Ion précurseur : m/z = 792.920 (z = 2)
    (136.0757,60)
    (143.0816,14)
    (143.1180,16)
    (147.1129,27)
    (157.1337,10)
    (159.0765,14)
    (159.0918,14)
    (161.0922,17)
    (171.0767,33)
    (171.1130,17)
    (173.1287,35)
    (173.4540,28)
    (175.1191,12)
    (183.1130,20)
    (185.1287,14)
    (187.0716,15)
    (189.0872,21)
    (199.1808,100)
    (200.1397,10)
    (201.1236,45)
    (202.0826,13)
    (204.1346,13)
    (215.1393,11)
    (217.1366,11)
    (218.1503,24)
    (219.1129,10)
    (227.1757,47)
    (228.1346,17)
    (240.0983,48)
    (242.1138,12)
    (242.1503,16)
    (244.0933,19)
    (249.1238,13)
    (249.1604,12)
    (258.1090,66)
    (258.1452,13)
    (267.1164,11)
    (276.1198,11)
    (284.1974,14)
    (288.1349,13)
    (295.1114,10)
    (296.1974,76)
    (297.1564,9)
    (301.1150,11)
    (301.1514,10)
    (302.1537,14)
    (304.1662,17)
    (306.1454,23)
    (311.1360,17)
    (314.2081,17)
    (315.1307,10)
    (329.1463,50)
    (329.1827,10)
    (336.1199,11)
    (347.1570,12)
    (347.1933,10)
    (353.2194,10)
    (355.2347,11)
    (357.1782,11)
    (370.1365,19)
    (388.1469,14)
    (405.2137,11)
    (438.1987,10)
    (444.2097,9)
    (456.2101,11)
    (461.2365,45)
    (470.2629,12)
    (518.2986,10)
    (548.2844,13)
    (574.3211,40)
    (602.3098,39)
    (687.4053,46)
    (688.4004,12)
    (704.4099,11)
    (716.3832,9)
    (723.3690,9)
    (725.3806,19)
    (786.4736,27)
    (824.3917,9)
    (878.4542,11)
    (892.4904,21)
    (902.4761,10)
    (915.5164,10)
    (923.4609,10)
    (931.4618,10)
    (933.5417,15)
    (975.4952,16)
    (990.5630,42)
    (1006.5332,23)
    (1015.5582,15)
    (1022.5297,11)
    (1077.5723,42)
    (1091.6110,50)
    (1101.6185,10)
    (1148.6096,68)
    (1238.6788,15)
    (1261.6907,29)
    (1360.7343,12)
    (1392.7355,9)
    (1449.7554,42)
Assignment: STSAFTGFVLLNEAK
Reliability: confident
Chemical formula: C72H113N17O23; Intensity explained: 34%; Protein's organism: Fusobacterium nucleatum; Order not fixed by the main ion series: S1-T2
Assigned peaks: 147.1129: y1, 161.0922: a2, 171.0767: b2-H2O, 189.0872: b2, 200.1397: y2-H2O, 201.1236: y2-NH3, 218.1503: y2, 258.1090: b3-H2O, 276.1198: b3, 288.1349: int SAF-H2O, 304.1662: int GFV, 306.1454: int SAF, 315.1307: int NEA, 329.1463: b4-H2O, 329.1827: y3-H2O, 347.1570: b4, 347.1933: y3, 357.1782: int LNE, 405.2137: int TGFV, 444.2097: y4-NH3, 461.2365: y4, 470.2629: int LLNE, 574.3211: y5, 687.4053: y6, 786.4736: y7, 933.5417: y8, 990.5630: y9, 1091.6110: y10, 1238.6788: y11

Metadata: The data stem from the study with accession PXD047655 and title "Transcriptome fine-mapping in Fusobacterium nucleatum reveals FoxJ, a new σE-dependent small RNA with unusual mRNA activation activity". Source species: Fusobacterium nucleatum subsp. nucleatum ATCC 23726. Sample conditions: strain: ATCC 23726; material: cells; genome: NZ_CP028109.1. The protein sample was treated with trypsin for digestion. Spectra were recorded on Orbitrap Fusion using HCD fragmentation.